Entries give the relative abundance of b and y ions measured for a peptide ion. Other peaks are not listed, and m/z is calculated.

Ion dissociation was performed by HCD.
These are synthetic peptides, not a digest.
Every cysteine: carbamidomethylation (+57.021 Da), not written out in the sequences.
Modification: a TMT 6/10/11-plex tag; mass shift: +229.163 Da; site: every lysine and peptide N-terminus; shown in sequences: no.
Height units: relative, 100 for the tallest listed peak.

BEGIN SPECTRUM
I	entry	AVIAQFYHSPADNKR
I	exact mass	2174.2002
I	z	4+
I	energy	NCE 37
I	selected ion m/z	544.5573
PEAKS
175.119 11 (y1)
301.207 11 (b1)
323.714 48 (y3^2)
381.227 2 (y4^2)
385.214 22 (y8^3)
400.276 44 (b2)
416.746 2 (y5^2)
439.568 6 (y9^3)
465.272 59 (y6^2)
488.591 3 (y10^3)
508.788 100 (y7^2)
513.360 62 (b3)
554.956 1 (y12^3)
577.317 84 (y8^2)
580.327 6 (b8^2)
584.397 49 (b4)
623.843 6 (b9^2)
646.420 7 (y3)
658.849 38 (y9^2)
712.456 51 (b5)
732.383 21 (y10^2)
765.401 3 (b12^2)
796.413 3 (y11^2)
831.931 3 (y12^2)
859.524 18 (b6)
929.537 10 (y6)
1016.569 5 (y7)
1022.587 7 (b7)
END SPECTRUM

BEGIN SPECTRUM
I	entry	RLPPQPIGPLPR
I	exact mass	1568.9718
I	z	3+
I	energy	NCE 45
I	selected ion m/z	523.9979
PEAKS
175.119 54 (y1)
193.639 48 (b1^2)
250.181 8 (b2^2)
272.172 41 (y2)
298.708 58 (b3^2)
347.234 66 (b4^2)
385.256 8 (y3)
386.271 55 (b1)
411.263 80 (b5^2)
459.790 36 (b6^2)
499.355 10 (b2)
516.332 12 (b7^2)
539.330 100 (y5)
544.843 44 (b8^2)
593.369 8 (b9^2)
596.408 2 (b3)
652.414 40 (y6)
693.461 10 (b4)
749.467 96 (y7)
821.519 32 (b5)
877.525 8 (y8)
974.578 15 (y9)
1071.631 18 (y10)
1088.678 8 (b8)
1184.715 4 (y11)
1185.731 2 (b9)
END SPECTRUM

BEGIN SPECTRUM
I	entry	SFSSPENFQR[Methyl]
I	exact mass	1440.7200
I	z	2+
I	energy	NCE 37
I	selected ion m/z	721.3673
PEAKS
189.135 100 (y1)
317.202 64 (b1)
402.704 1 (y6^2)
464.262 38 (y3)
551.303 38 (b3)
563.270 8 (y9^2)
578.305 32 (y4)
638.335 82 (b4)
707.347 4 (y5)
735.387 1 (b5)
804.400 31 (y6)
864.430 40 (b6)
891.432 16 (y7)
978.473 67 (b7)
1125.532 32 (y9)
1253.600 11 (b9)
END SPECTRUM

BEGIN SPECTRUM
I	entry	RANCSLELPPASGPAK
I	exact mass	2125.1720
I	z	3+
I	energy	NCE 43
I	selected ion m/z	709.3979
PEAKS
272.686 18 (y3^2)
286.179 5 (b3^2)
301.197 6 (y4^2)
344.713 1 (y5^2)
366.195 8 (b4^2)
376.276 60 (y1)
380.232 1 (y6^2)
386.271 9 (b1)
409.711 49 (b5^2)
428.758 15 (y7^2)
447.313 25 (y2)
457.308 4 (b2)
466.253 35 (b6^2)
477.285 31 (y8^2)
530.774 100 (b7^2)
544.366 55 (y3)
571.351 3 (b3)
587.316 11 (b8^2)
601.387 47 (y4)
635.842 5 (b9^2)
688.419 52 (y5)
698.406 1 (y12^2)
731.382 2 (b4)
759.456 27 (y6)
818.414 10 (b5)
835.443 1 (y14^2)
856.509 34 (y7)
931.498 11 (b6)
953.562 10 (y8)
1060.541 50 (b7)
1173.625 4 (b8)
END SPECTRUM

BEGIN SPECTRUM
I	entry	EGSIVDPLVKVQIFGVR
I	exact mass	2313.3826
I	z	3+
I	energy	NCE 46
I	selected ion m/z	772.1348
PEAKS
175.119 51 (y1)
274.187 4 (y2)
359.213 38 (b1)
360.214 5 (y6^2)
416.234 27 (b2)
478.277 13 (y4)
503.266 94 (b3)
591.361 7 (y5)
616.350 62 (b4)
694.453 5 (y10^2)
715.419 21 (b5)
719.420 11 (y6)
742.979 21 (y11^2)
748.958 7 (b10^2)
818.488 12 (y7)
830.446 100 (b6)
862.522 4 (b12^2)
1040.583 7 (b8)
1175.746 8 (y8)
1274.815 4 (y9)
1484.951 4 (y11)
END SPECTRUM

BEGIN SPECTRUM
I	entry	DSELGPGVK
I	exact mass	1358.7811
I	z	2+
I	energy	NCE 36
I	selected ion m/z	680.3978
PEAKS
315.213 2 (y4^2)
345.197 51 (b1)
376.276 64 (y1)
432.229 19 (b2)
475.344 10 (y2)
532.366 7 (y3)
561.272 87 (b3)
629.418 70 (y4)
674.356 65 (b4)
686.440 100 (y5)
731.377 57 (b5)
799.524 38 (y6)
828.430 2 (b6)
885.452 22 (b7)
928.567 10 (y7)
984.520 26 (b8)
1015.599 30 (y8)
END SPECTRUM

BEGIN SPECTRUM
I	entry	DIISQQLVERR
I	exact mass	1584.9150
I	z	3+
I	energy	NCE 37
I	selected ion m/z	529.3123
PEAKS
166.114 63 (y2^2)
175.119 50 (y1)
280.169 3 (y4^2)
331.220 11 (y2)
336.711 6 (y5^2)
345.197 38 (b1)
400.741 5 (y6^2)
458.281 100 (b2)
460.263 7 (y3)
464.770 3 (y7^2)
508.286 9 (y8^2)
559.331 17 (y4)
564.828 10 (y9^2)
571.365 87 (b3)
621.370 48 (y10^2)
658.397 44 (b4)
672.415 13 (y5)
706.409 20 (b10^2)
786.456 30 (b5)
800.474 6 (y6)
914.514 27 (b6)
928.532 2 (y7)
1015.564 6 (y8)
1027.599 9 (b7)
1126.667 5 (b8)
1128.648 2 (y9)
1255.710 10 (b9)
END SPECTRUM

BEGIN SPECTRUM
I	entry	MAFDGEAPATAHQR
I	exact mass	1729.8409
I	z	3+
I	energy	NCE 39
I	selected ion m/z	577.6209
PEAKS
175.119 15 (y1)
220.622 6 (y3^2)
256.140 2 (y4^2)
303.178 12 (y2)
306.664 6 (y5^2)
342.183 7 (y6^2)
361.211 20 (b1)
390.709 41 (y7^2)
426.228 3 (y8^2)
432.248 40 (b2)
440.236 22 (y3)
511.274 24 (y4)
579.316 32 (b3)
612.321 55 (y5)
683.358 54 (y6)
694.343 57 (b4)
751.365 67 (b5)
780.411 100 (y7)
851.448 12 (y8)
880.407 80 (b6)
951.444 21 (b7)
END SPECTRUM